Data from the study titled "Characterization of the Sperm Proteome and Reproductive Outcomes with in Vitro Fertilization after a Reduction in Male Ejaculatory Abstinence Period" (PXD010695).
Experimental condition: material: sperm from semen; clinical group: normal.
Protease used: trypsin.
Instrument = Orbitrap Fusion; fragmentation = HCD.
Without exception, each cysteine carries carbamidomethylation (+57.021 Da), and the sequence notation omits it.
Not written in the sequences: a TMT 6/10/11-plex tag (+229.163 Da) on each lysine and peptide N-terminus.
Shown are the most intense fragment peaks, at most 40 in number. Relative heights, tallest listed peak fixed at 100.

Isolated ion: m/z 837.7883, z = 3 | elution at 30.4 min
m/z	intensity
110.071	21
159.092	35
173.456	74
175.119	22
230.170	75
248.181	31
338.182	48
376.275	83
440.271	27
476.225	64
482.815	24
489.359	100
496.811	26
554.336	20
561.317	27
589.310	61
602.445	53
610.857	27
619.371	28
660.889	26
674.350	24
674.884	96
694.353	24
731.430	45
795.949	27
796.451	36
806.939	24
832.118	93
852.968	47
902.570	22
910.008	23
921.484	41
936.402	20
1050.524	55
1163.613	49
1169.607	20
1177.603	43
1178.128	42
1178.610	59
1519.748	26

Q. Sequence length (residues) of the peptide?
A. 16 residues.

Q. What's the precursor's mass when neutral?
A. 2510.343 Da, from (m/z − 1.00728) × 3.

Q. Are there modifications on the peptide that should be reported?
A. No, none.

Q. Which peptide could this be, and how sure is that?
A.
  EKYINNQLENLVQEYR	confident, 99%

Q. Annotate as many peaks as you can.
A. 175.119 (y1), 230.170 (cleaved tag), 338.182 (y2), 440.271 (b3(2+)), 496.811 (b4(2+)), 610.857 (b6(2+)), 674.884 (b7(2+)), 694.353 (y5), 731.430 (b8(2+)), 795.949 (b9(2+)), 796.451 (b9(2+) M+1), 832.118 (parent-NH3(3+)), 852.968 (b10(2+)), 921.484 (y7), 1050.524 (y8), 1163.613 (y9), 1519.748 (y12)

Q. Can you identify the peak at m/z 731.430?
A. The peak at m/z 731.430 is the ion b8(2+), which here means the first 8 residues (EKYINNQL), charge 2+.

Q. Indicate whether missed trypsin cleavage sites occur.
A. The number of missed sites is 1: after K2.

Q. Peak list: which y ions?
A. y1, y2, y5, y7, y8, y9 and y12.